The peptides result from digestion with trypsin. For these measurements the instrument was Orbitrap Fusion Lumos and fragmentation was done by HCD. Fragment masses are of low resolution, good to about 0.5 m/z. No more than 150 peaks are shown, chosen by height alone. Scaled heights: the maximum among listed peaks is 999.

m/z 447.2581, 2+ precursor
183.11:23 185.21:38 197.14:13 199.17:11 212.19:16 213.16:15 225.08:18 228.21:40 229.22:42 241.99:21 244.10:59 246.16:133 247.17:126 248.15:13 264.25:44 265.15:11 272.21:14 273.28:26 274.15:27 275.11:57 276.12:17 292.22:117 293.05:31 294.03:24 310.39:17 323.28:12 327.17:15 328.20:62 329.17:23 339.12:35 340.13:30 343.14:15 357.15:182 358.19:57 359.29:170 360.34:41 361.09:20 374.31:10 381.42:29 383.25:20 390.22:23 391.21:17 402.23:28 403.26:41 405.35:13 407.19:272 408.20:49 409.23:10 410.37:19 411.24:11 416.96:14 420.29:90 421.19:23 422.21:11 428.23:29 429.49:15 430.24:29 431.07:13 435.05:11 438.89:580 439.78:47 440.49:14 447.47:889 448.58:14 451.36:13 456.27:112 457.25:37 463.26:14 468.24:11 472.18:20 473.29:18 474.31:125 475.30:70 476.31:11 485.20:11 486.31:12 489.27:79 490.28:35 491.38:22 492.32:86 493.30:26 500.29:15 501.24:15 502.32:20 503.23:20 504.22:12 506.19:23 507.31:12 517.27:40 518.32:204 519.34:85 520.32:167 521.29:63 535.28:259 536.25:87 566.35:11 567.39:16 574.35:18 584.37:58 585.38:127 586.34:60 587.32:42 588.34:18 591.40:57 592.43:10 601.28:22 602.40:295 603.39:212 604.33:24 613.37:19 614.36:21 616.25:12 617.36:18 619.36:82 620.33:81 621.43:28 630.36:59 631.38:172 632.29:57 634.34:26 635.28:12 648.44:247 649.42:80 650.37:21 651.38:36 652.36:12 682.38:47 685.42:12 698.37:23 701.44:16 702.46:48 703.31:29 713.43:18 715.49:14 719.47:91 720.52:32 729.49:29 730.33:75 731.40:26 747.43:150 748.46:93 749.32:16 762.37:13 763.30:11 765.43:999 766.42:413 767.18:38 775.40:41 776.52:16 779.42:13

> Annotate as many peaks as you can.
y2 +VK (246.16) | y3 +L (359.29) | y4 +D (474.31) | y5 +Q (602.40) | y6 +Y (765.43) | b2 +KY (292.22) | b3 +Q (420.29) | b4 +D (535.28) | b5 +L (648.44) | b6 +V (747.43) | y2-18 (228.21) | y4-18 (456.27) | y5-18 (584.37) | y5-17 (585.38) | b2-18 (274.15) | b2-17 (275.11) | b3-18 (402.23) | b3-17 (403.26) | b4-18 (517.27) | b4-17 (518.32) | b5-18 (630.36) | b5-17 (631.38) | b6-18 (729.49) | a2 (264.25) | a6 (719.47) | y3 iso1 (360.34) | b3 iso1 (421.19) | b4-17 iso1 (519.34) | b4 iso1 (536.25) | y5-17 iso1 (586.34) | b5-17 iso1 (632.29) | b5 iso1 (649.42) | y6 iso1 (766.42)

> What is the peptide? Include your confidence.
* KYQDLVK: confident

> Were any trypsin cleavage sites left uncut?
The peptide has 1, after K1.

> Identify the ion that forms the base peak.
m/z 765.43: y6, the last 6 residues (YQDLVK), charge 1+.

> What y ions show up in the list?
y2, y3, y4, y5 and y6.